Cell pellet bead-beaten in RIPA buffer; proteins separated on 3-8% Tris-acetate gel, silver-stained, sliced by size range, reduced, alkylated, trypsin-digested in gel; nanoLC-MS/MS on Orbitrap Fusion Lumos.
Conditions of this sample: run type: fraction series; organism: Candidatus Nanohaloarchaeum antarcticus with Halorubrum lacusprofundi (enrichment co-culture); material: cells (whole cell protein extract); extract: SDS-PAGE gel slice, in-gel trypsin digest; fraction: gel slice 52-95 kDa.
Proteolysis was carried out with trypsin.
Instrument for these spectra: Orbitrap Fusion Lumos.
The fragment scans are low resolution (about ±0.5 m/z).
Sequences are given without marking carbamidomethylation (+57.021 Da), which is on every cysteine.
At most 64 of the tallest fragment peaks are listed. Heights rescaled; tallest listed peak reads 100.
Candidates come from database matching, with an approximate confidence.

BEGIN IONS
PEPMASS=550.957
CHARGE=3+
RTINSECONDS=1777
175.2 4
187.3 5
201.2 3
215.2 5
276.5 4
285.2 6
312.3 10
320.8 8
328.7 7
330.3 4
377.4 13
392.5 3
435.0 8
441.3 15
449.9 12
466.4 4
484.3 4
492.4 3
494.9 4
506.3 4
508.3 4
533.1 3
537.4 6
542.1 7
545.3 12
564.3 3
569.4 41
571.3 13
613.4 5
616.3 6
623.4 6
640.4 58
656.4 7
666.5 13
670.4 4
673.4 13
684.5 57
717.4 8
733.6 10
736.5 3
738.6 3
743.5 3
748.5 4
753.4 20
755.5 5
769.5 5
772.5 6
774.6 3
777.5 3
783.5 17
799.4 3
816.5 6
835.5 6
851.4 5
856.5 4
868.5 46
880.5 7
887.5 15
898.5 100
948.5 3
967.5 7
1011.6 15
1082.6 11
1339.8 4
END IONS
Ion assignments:
- y1 +R, 175.2
- y2 +H, 312.3
- y3 +E, 441.3
- y4 +Q, 569.4
- y4^2, 285.2
- y5 +A, 640.4
- y5^2, 320.8
- y6 +L, 753.4
- y6^2, 377.4
- y7 +D, 868.5
- y7^2, 435.0
- y8 +V, 967.5
- y8^2, 484.3
- b5, 571.3
- b6 +L, 684.5
- b7 +V, 783.5
- b7^2, 392.5
- b8 +D, 898.5
- b8^2, 449.9
- b9 +L, 1011.6
- b9^2, 506.3
- b10 +A, 1082.6
- b12 +QE, 1339.8
- b12^2, 670.4
- y5-NH3, 623.4
- y6-NH3, 736.5
- y7-NH3, 851.4
- b6-H2O, 666.5
- b8-H2O, 880.5
- a2, 201.2
- a6, 656.4
- p-H2O^3, 545.3
Best match: EVRDALVDLAQEHR (prob. 99%)
Modifications: none
Cleavages seen: 9 of 13
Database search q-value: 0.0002